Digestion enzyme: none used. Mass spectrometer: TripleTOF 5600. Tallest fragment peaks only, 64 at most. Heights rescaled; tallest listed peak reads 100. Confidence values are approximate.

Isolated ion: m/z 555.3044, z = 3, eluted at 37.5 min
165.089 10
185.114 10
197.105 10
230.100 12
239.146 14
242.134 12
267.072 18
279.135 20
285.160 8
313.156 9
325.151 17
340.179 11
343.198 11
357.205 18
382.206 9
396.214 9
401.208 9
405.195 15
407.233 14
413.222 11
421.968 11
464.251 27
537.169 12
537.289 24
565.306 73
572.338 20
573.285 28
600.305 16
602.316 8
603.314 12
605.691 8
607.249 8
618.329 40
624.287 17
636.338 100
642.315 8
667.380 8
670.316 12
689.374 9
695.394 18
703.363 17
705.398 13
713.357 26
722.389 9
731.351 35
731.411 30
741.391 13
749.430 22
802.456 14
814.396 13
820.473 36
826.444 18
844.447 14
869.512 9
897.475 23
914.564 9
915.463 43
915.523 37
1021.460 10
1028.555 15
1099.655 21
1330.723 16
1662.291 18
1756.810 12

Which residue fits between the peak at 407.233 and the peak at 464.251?
A difference of 57.018 is observed; it matches glycine (G), residue mass 57.021.

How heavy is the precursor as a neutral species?
Computed: 1662.891 Da. Method: (m/z − 1.00728) × 3.

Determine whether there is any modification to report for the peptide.
Yes, the peptide is modified: oxidation on M16.

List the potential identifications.
TTGALESAIAIATGKM[Oxidation]L (prob. 0.99)

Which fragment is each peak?
y6: 636.338
y5: 565.306
b10: 915.463
y6-H2O: 618.329
y9-H2O: 915.523
y8: 820.473
b8: 731.351
y15(2+): 731.411
b6: 573.285
y4: 464.251
b8-H2O: 713.357
y11-H2O(2+): 537.289
b10-H2O: 897.475
y7: 749.430
y2: 279.135
y6-CH4SO: 572.338
b9-H2O: 826.444
a8: 703.363
b11: 1028.555
y8-H2O: 802.456
y3: 407.233
b9: 844.447
int. TGAL: 343.198
int. ALES: 401.208
b4-H2O: 313.156
y15-H2O(2+): 722.389
y13(2+): 667.380
b7-H2O: 642.315
y12-NH3(2+): 602.316

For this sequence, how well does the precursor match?
The m/z calculates to 555.3027, so the error is +3.1 ppm.

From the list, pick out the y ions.
y2, y3, y4, y5, y6, y7, y8, y13 and y15.

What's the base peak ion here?
The ion y6 accounts for m/z 636.338: the last 6 residues (ATGKML), charge 1+.

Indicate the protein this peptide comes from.
Pro-cathepsin H (CTSH, P09668), residues 146 to 162.